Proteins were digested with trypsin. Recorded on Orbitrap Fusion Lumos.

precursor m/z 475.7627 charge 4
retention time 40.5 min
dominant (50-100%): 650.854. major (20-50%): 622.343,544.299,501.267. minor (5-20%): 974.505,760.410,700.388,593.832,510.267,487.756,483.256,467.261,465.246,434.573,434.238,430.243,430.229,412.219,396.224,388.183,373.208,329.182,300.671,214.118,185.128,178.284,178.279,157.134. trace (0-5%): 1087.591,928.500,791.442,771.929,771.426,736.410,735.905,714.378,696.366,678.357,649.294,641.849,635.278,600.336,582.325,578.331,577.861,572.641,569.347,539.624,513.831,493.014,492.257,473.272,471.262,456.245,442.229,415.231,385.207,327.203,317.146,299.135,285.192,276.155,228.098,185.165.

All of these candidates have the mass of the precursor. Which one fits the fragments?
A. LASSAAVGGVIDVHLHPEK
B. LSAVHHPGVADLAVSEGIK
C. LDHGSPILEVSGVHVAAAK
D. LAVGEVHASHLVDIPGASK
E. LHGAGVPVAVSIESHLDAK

A, that is, LASSAAVGGVIDVHLHPEK. b and y ions matched in the spectrum: 25 for A, 0 for B, 0 for C, 4 for D and 0 for E.

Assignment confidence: 99%
Assignments: {"a2": 157.134, "b2": 185.128, "int VGG": 214.118, "y2": 276.155, "int ASSA": 317.146, "int GGVI": 327.203, "int SAAV": 329.182, "y3": 373.208, "int GVID": 385.207, "y10^3+": 396.224, "b5-H2O": 412.219, "y11^3+": 415.231, "b5": 430.229, "y7^2+": 430.243, "y12^3+": 434.238, "y12^3+ M+1": 434.573, "int IDVH": 465.246, "y13^3+": 467.261, "precursor-H2O^4+": 471.262, "a6": 473.272, "b6-H2O": 483.256, "y8^2+": 487.756, "y4-H2O": 492.257, "b6": 501.267, "y4": 510.267, "y9^2+": 544.299, "y17^3+": 572.641, "b7-H2O": 582.325, "y10^2+": 593.832, "b7": 600.336, "y11^2+": 622.343, "y12-H2O^2+": 641.849, "y12^2+": 650.854, "b9-H2O": 696.366, "y13^2+": 700.388, "b9": 714.378, "y14^2+": 735.905, "y14^2+ M+1": 736.410, "y6": 760.410, "y15^2+": 771.426, "y15^2+ M+1": 771.929, "y8": 974.505, "y9": 1087.591}